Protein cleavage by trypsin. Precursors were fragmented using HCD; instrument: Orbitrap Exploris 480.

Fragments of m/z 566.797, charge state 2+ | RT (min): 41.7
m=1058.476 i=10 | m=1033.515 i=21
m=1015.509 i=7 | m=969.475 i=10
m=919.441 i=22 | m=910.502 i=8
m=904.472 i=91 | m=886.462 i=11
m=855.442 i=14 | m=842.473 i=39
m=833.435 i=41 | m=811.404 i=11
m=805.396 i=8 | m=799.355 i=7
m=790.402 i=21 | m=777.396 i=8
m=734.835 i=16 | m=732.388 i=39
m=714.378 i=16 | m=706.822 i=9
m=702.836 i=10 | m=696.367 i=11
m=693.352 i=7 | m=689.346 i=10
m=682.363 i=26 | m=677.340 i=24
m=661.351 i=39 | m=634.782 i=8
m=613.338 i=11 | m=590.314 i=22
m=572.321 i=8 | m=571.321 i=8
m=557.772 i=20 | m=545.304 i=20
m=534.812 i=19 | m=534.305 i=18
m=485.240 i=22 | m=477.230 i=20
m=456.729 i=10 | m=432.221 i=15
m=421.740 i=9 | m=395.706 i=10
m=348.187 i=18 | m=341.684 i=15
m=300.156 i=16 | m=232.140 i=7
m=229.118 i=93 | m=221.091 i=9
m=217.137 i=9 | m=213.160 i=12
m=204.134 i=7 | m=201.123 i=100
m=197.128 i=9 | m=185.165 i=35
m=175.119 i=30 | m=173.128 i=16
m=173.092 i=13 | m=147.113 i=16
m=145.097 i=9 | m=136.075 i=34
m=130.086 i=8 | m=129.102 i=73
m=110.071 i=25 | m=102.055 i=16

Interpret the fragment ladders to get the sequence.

Charge 2+ and m/z 566.797 put the neutral mass of the precursor at 1131.579 Da.

With water plus a proton (19.018) as the starting point, the y ladder from the C-terminus reads:
y1 147.113: +128.095 = K
y2 204.134: +57.021 = G
y4 348.187: +144.053 = a gap that may be G + S (this step gives no order)
y5 477.230: +129.043 = E
y6 590.314: +113.084 = L/I
y7 661.351: +71.037 = A
y8 732.388: +71.037 = A
y9 833.435: +101.047 = T
y10 904.472: +71.037 = A
y11 1033.515: +129.043 = E
Subtract the last y ion from the whole peptide (MH+): 99.07 = V

b fragments, read from the N-terminus, starting with one proton (1.007):
b2 229.118: +228.111 = a gap that may be D + L/I, or E + V, or M + P (this step gives no order)
b3 300.156: +71.038 = A

Partial sequence: VEATAALE(144.053 Da)GK. L is written for L/I.

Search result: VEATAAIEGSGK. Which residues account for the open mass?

144.053 = GS (calculated 144.053)
Calculated mass 1131.577 Da; observed 1131.579 Da.

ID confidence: 0.99
Assignments:
- 147.113: y1
- 204.134: y2
- 348.187: y4
- 477.230: y5
- 590.314: y6
- 661.351: y7
- 732.388: y8
- 833.435: y9
- 904.472: y10
- 1033.515: y11
- 229.118: b2
- 300.156: b3
- 129.102: y1-H2O
- 130.086: y1-NH3
- 714.378: y8-H2O
- 886.462: y10-H2O
- 1015.509: y11-H2O
- 201.123: a2
- 145.097: internal AT-CO
- 173.092: internal AT
- 102.055: imm E